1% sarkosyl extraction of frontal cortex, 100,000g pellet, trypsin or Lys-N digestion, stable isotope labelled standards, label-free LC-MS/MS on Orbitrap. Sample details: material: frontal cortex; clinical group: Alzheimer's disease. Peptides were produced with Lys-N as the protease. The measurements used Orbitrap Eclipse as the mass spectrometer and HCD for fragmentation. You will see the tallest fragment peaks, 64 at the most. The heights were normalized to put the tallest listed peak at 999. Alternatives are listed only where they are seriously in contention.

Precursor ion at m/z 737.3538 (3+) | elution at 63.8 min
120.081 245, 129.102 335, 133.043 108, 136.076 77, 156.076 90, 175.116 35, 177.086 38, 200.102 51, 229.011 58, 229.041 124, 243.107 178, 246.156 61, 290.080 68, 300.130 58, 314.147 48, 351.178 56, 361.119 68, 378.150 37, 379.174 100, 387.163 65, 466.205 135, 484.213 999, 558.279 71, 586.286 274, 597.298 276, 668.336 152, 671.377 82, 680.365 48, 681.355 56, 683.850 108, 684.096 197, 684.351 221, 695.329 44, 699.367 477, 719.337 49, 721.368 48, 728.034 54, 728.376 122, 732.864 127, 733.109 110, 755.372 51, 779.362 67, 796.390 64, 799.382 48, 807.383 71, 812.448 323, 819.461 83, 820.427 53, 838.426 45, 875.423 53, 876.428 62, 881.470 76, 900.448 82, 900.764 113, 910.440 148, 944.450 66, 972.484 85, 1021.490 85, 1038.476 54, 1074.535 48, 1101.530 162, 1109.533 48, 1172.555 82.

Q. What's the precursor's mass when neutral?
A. That works out to 2209.040 Da: (m/z − 1.00728) × 3.

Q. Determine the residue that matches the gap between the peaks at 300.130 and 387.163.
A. A residue mass of 87.032, that of serine (S), matches the observed gap of 87.033.

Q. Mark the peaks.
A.
243.11 → y2
300.13 → y3
387.16 → y4
484.21 → y5
597.30 → y6
668.34 → y7
796.39 → y8
910.44 → y9
1109.53 → y11
586.29 → b6
699.37 → b7
812.45 → b8
972.48 → b9
1101.53 → b10
1172.56 → b11
807.38 → b15^2+
466.21 → y5-H2O
779.36 → y8-NH3
681.36 → b7-H2O
200.10 → internal-AQ
290.08 → internal-C(cam)E
314.15 → internal-AQN
361.12 → internal-C(cam)EA
379.17 → internal-PSGH
133.04 → Imm-C(cam)

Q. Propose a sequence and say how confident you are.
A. KDDGGIIIC(cam)EAQNQALPSGHS [0.99]

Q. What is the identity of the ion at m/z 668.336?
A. The peak at m/z 668.336 belongs to y7, i.e. the last 7 residues (ALPSGHS), charge 1+.

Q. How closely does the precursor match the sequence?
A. The m/z calculates to 737.3551, so the error is -1.7 ppm.